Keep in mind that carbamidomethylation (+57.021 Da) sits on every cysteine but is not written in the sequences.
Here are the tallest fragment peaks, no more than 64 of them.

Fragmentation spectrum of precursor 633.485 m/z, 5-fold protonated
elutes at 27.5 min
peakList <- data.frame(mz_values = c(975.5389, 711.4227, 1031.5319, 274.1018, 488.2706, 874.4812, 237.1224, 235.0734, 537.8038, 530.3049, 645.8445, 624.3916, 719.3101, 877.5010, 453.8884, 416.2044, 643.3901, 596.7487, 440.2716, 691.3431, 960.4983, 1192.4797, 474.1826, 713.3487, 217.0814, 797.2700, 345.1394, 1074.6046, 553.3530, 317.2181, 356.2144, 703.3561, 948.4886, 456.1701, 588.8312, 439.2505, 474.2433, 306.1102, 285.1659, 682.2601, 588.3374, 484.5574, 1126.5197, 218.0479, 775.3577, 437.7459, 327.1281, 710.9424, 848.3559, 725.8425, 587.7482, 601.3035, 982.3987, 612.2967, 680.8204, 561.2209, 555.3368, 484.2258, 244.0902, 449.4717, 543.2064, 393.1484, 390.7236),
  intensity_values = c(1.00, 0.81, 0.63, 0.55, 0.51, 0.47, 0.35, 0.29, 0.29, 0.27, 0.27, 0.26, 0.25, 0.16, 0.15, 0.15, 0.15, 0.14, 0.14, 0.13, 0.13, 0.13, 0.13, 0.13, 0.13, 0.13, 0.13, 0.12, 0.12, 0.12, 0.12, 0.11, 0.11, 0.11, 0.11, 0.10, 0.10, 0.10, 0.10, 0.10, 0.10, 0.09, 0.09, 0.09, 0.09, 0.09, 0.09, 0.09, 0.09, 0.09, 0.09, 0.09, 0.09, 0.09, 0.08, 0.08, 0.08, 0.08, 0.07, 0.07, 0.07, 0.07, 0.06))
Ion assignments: ES internal 217.0814; GDA internal 244.0902; b3 274.1018; QR internal 285.1659; b4-H2O 327.1281; b4 345.1394; y6++ 356.2144; MQR internal 416.2044; y7++ 437.7459; y3 440.2716; b5-H2O 456.1701; b5 474.1826; y8++ 488.2706; y9++ 537.8038; b6-H2O 543.2064; y4 553.3530; b6 561.2209; b11-H2O++ 587.7482; y10++ 588.3374; b11++ 596.7487; y5 624.3916; y11++ 645.8445; y12++ 703.3561; y6 711.4227; y7 874.4812; y8 975.5389; y9 1074.6046; b11 1192.4797
ID: TGDAESSEMQRPPPDCDDTVTYSALHKR (0.99)
Mods: only the fixed ones | Theoretical neutral mass: 3162.3982 Da | Bond coverage: 15 of 27 | From protein: B-cell receptor CD22 (CD22, P20273) | Residues: 775-802

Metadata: The biological source of the sample is Homo sapiens. Experimental condition: clinical group: rheumatoid arthritis; material: CD8+ T cells; treatment: tocilizumab; time: 4 months; method: LC-MS/MS Q Exactive. For digestion, trypsin was used. Fragmented using HCD.